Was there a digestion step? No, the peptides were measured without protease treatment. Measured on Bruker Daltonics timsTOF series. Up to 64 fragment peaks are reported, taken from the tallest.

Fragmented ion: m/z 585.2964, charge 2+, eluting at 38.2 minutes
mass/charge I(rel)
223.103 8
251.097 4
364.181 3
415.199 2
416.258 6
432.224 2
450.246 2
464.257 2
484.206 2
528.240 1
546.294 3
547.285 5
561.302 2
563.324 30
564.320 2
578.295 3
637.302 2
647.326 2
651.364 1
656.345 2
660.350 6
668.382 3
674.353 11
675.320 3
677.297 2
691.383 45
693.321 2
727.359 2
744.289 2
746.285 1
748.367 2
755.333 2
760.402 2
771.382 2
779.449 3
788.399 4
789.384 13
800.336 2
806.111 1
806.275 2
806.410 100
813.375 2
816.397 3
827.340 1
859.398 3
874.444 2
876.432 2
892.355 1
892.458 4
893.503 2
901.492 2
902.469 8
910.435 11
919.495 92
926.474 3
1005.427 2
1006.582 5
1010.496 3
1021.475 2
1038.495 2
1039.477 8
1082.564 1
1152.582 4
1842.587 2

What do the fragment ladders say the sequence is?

The neutral mass is 1168.578 Da for the 2+ precursor at m/z 585.2964.

y ions read from the C-terminal end; the starting point is water plus a proton (19.018):
y(n) 416.258: +397.240 = a stretch that the mass alone does not identify
y(n) 563.324: +147.066 = F
y(n) 691.383: +128.059 = Q
y(n) 806.410: +115.027 = D
y(n) 919.495: +113.085 = L/I
y(n) 1082.564: +163.069 = Y
Spacing between the final y ion and MH+: 87.02 = S

b ladder as read from the N-terminus, with a proton (1.007) as the base:
b2 251.097: +250.090 = a gap consistent with C + F, or S + Y
b3 364.181: +113.084 = L/I
b(n) 910.435: +546.254 = a stretch that the mass alone does not identify
b(n) 1038.495: +128.060 = Q
End of the b ladder to MH+ - H2O: 113.08 = L/I

Between the cleavages of b 910.435 and y 416.258, by the precursor mass: 156.10 = R

The match is the peptide SYLDQFRQL. Its calculated mass is 1168.588 Da. Telling L from I takes more than these masses.

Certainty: 0.99
Peak labels: [(806.410, "y6"), (919.495, "y7"), (691.383, "y5"), (563.324, "y4"), (789.384, "y6-NH3"), (674.353, "y5-NH3"), (910.435, "b7"), (902.469, "y7-NH3"), (223.103, "a2"), (416.258, "y3"), (251.097, "b2"), (788.399, "y6-H2O"), (546.294, "y4-NH3"), (1010.496, "a8"), (364.181, "b3"), (564.320, "y4 iso1"), (1021.475, "b8-NH3"), (901.492, "y7-H2O"), (1038.495, "b8"), (1082.564, "y8")]